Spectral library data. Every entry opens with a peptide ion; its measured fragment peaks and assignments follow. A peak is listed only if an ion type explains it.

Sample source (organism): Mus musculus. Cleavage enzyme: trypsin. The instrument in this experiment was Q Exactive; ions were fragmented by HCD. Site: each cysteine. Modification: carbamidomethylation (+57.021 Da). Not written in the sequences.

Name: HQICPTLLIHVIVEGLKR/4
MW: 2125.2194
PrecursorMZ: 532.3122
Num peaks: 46
171.113 11 internal GL
175.119 33 y1
185.165 21 internal VI-CO
199.180 12 internal LL-CO
209.139 23 internal HV-CO
213.159 6 internal VI
215.139 8 internal TL
227.176 10 internal LL
237.134 29 internal HV
237.163 22 y4++
249.098 8 b2-NH3
251.150 24 internal IH
266.125 42 b2
270.122 8 b4++
350.220 24 internal IHV
350.886 13 y9+++
360.170 13 b6-H2O++
361.197 12 b3-H2O
364.235 12 internal LIH
369.174 12 b6++
379.208 43 b3
407.761 6 y7++
416.713 9 b7-H2O++
425.274 7 internal PTLL
463.303 19 internal LIHV
473.320 52 y4
525.824 80 y9++
528.057 7 precursor-NH3++++
539.239 67 b4
582.368 32 y10++
598.324 9 b10-H2O++
602.364 44 y5
607.327 21 b10++
638.911 9 y11++
656.867 12 b11++
695.449 26 y12++
701.430 48 y6
719.330 30 b6-H2O
737.340 12 b6
745.970 8 y13++
794.507 42 y14++
814.515 100 y7
850.421 26 b7
913.577 51 y8
1050.632 30 y9
1076.594 10 b9
Estimated probability: 99%

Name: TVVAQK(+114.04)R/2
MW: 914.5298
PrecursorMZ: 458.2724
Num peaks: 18
72.081 20 imm. V
74.061 4 a1
84.045 2 imm. Q-NH3
101.071 6 imm. Q
143.118 3 internal VA-CO
171.112 4 internal VA
173.128 100 a2
175.119 7 y1
201.123 47 b2
300.192 5 b3
308.678 1 y4++
358.215 9 y5++
417.254 6 y2
545.316 11 y3
599.327 1 y4-NH3
616.352 40 y4
698.388 1 y5-NH3
715.421 67 y5
Estimated probability: 98%

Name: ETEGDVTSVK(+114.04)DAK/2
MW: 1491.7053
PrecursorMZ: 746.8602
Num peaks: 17
129.103 8 y1-H2O
187.071 8 internal EG
203.103 11 a2
213.087 28 b2-H2O
218.150 28 y2
284.087 9 internal EGD-H2O
302.098 29 internal EGD
333.176 11 y3
342.129 8 b3-H2O
514.178 30 b5-H2O
575.314 35 y4
613.252 10 b6-H2O
761.410 52 y6
862.462 100 y7
961.520 26 y8
1133.563 30 y10
1262.602 12 y11
Estimated probability: 99%

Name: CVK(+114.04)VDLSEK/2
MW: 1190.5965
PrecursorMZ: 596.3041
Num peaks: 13
84.081 75 imm. K-NH3
86.097 39 imm. L/I
129.102 14 y1-H2O
130.086 11 y1-NH3
133.043 12 a1
147.112 33 y1
232.111 100 a2
260.107 31 b2
476.270 14 y4
502.244 17 b3
591.293 37 y5
690.365 44 y6
932.503 59 y7
Estimated probability: 99%